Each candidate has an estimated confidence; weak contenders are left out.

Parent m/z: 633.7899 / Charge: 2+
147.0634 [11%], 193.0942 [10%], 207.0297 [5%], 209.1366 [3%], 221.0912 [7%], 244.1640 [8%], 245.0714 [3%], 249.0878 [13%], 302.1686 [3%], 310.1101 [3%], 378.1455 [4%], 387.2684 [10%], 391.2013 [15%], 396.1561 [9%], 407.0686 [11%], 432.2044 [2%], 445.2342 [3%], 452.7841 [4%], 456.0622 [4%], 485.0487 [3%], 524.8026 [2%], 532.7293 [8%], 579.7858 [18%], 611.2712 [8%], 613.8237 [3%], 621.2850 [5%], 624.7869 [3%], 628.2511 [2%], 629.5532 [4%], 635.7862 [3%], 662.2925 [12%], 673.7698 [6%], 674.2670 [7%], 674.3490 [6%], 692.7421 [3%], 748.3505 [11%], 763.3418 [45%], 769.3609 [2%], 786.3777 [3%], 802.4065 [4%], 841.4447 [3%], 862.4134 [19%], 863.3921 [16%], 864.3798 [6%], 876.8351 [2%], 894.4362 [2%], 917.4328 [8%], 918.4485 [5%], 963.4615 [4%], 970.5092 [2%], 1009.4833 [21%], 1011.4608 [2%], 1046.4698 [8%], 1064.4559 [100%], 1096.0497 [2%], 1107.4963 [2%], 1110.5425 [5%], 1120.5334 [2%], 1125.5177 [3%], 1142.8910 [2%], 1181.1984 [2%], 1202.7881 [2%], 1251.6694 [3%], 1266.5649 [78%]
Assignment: GYEDQQEEIR
Confidence in the match: good, 90%
Mods: none
Calculated monoisotopic mass: 1265.5524 Da
Mass error: +10.1 ppm
Share of listed intensity explained: 21%
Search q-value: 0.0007
From protein: Formimidoyltetrahydrofolate cyclodeaminase (CPM_0209, A0A1N5SIH1)
Residues: 47-56
Peaks accounted for:
m/z 674.3490: y5
m/z 802.4065: y6
m/z 917.4328: y7
m/z 1046.4698: y8
m/z 221.0912: b2
m/z 193.0942: a2
m/z 624.7869: prec-18(2+)
m/z 1266.5649: prec

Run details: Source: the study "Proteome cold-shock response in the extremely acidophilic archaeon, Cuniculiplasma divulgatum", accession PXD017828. Organism of origin: Cuniculiplasma divulgatum. Conditions of this sample: strain: S5 (JCM 30642T); material: cells; medium: modified DSMZ medium 88. Proteins were proteolysed with trypsin.